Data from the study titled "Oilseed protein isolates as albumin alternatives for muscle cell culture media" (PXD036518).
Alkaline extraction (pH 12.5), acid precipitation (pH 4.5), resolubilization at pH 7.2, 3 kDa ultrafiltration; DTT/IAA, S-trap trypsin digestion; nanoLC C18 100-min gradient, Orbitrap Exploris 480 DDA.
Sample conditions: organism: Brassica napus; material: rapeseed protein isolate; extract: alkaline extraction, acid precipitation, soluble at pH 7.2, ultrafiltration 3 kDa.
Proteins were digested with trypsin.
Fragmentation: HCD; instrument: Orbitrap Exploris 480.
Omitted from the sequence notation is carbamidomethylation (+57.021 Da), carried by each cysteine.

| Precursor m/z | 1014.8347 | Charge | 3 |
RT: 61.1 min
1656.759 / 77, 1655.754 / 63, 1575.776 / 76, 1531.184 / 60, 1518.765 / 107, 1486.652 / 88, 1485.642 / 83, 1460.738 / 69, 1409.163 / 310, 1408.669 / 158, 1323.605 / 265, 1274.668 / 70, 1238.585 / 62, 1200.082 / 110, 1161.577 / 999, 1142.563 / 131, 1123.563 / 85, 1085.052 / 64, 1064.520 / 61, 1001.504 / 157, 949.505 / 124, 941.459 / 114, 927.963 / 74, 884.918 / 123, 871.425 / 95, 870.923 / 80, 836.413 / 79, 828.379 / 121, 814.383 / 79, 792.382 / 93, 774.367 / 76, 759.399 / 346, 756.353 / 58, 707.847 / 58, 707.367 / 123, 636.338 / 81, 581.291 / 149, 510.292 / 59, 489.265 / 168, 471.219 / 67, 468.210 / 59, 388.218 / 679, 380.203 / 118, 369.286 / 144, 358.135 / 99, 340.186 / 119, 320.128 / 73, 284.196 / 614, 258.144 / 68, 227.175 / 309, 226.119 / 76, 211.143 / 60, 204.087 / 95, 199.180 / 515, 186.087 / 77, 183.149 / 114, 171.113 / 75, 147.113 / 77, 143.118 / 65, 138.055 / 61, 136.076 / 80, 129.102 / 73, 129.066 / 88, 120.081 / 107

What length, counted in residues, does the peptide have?
27 residues.

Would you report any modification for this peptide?
Negative.

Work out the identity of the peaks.
147.11 is y1 +K, 388.22 is y4 +PGS, 489.27 is y5 +T, 636.34 is y6 +F, 707.37 is y7 +A, 836.41 is y8 +E, 949.51 is y9 +I, 1064.52 is y10 +D, 1161.58 is y11 +P, 581.29 is y11^2+, 1274.67 is y12 +I, 1460.74 is y13 +W, 1575.78 is y14 +D, 1085.05 is y19^2+, 1142.56 is y20^2+ +D, 1200.08 is y21^2+ +D, 1323.61 is y23^2+ +SC, 1408.67 is y25^2+ +GL, 227.18 is b2 +LL, 284.20 is b3 +G, 884.92 is b15^2+, 941.46 is b16^2+ +I, 129.10 is y1-H2O, 199.18 is a2, 143.12 is LG-CO internal, 171.11 is LG internal, 183.15 is IP-CO internal, 211.14 is IP internal, 258.14 is GLS internal, 120.08 is Imm-F, 1409.16 is y25^2+ iso1

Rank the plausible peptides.
LLGLSCDDIQSHKDWIPDIEAFTPGSK (prob. 0.99)

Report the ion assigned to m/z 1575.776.
The ion y14 gives the peak at m/z 1575.776; it corresponds to the last 14 residues (DWIPDIEAFTPGSK), charge 1+.

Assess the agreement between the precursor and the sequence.
The calculated value is m/z 1014.8341, and the resulting error is +0.6 ppm.